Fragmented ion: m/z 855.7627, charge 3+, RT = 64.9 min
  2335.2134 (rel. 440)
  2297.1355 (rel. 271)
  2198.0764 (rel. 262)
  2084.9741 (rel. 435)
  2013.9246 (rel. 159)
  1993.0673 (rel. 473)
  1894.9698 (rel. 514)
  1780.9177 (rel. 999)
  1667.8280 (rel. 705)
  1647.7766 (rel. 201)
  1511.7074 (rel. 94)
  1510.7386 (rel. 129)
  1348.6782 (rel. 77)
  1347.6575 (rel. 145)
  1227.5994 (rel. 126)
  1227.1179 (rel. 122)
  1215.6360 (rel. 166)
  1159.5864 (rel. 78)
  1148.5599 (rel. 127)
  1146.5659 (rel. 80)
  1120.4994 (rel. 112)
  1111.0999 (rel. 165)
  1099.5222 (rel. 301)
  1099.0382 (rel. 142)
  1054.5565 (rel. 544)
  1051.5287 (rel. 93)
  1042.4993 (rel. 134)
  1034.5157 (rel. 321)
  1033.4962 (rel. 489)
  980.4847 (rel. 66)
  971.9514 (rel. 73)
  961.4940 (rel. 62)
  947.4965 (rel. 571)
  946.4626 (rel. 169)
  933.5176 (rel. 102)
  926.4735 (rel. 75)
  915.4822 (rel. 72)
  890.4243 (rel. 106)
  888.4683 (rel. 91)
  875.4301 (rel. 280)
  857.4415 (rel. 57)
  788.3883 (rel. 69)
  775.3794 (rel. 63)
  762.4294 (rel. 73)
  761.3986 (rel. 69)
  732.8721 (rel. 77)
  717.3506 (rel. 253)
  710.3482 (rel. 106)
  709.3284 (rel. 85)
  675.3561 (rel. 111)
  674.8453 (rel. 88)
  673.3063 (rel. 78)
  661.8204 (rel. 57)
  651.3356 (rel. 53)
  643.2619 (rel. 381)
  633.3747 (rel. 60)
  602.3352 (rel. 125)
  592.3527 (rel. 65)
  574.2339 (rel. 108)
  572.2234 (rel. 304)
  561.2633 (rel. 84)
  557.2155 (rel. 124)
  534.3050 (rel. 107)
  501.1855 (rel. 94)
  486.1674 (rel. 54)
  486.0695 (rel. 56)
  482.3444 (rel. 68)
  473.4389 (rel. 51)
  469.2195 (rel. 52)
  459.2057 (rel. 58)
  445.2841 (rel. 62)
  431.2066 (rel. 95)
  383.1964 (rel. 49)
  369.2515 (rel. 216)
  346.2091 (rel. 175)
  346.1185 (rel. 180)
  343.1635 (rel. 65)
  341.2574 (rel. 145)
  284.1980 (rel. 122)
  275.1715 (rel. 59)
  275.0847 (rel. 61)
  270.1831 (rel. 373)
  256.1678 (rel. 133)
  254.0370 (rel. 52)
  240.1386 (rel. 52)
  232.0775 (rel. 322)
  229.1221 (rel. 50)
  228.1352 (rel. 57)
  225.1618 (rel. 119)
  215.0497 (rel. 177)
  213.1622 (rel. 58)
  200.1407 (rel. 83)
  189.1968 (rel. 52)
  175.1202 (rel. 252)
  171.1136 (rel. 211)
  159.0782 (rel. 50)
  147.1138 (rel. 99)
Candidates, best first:
* IGVVIAAYMHYSNISASADQALDR - 99%
PTMs: none
Molecular formula: C112H177N31O36S
Calculated monoisotopic mass: 2564.2693 Da
Mass error: -1.2 ppm
Explained intensity: 25%
Bonds covered: 15 of 23
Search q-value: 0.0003
From protein: Tensin-1 (TNS1, Q9HBL0)
Location: 245-268
Organism: Homo sapiens
Neutral mass: 2564.266 Da
Peak assignments:
ion	m/z
b2	171.1136
y1	175.1202
y4-NH3 2+	229.1221
internal GVV	256.1678
b3	270.1831
internal VIA	284.1980
a4	341.2574
b4	369.2515
b5	482.3444
y5	602.3352
b13 2+	710.3482
y6	717.3506
y7	788.3883
y8	875.4301
y9	946.4626
y10	1033.4962
y19 2+	1042.4993
y20 2+	1099.0382
y11	1146.5659
y21 2+	1148.5599
y13	1347.6575
y14	1510.7386
y15	1647.7766

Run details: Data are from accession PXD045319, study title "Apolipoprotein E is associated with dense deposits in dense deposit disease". Sample from Homo sapiens. Recorded for this sample: material: laser-microdissected glomeruli (FFPE kidney biopsy); clinical group: C3 glomerulonephritis. Digestion: trypsin.